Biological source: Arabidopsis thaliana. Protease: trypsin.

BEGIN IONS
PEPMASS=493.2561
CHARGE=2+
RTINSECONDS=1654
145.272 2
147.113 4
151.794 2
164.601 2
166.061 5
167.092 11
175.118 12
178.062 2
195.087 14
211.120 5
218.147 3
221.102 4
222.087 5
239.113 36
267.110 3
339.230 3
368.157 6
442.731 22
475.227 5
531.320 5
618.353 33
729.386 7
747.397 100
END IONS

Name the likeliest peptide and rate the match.
THESVTGVR
Probability correct: 99%

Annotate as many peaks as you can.
175.118 y(1)
211.120 a(2)
221.102 b(2)-18
239.113 b(2)
267.110 internal HE
368.157 b(3)
442.731 y(8)(2+)
531.320 y(5)
618.353 y(6)
729.386 y(7)-18
747.397 y(7)

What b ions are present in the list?
b2 and b3.